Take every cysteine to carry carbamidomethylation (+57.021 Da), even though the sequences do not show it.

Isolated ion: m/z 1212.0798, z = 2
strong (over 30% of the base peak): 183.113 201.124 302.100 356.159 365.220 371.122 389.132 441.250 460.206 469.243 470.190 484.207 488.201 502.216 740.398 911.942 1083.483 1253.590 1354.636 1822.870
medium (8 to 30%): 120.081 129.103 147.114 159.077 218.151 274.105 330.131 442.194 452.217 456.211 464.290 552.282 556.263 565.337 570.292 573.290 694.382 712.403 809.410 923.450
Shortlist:
#1 ISADDVPGSNITGICNDETVFAK, 99%
Precursor error: +5.3 ppm; Share of listed intensity explained: 72%; Bond coverage: 14 of 22; Protein: Xanthine dehydrogenase/oxidase (XDH, P47989); Residues: 636-658; Protein's organism: Homo sapiens
Peak annotations: 147.114 y1, 218.151 y2, 365.220 y3, 464.290 y4, 565.337 y5, 694.382 y6, 809.410 y7, 923.450 y8, 1083.483 y9, 1253.590 y11, 1354.636 y12, 1822.870 y17, 911.942 y17²⁺, 201.124 b2, 502.216 b5, 129.103 y1-H2O, 183.113 b2-H2O, 484.207 b5-H2O, 159.077 internal SA, 274.105 internal SAD, 302.100 internal ADD, 330.131 internal DDV, 356.159 internal PGSN, 389.132 internal SADD, 469.243 internal PGSNI, 570.292 internal PGSNIT, 120.081 immonium F

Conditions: The sample was taken from Homo sapiens. Sample details: clinical group: histologically normal; time: adult; material: liver; extract: basic reversed-phase peptide fractionation; method: basic reversed-phase fractionation, LTQ Orbitrap Velos; fraction: 04. For these spectra the fragmentation method was HCD.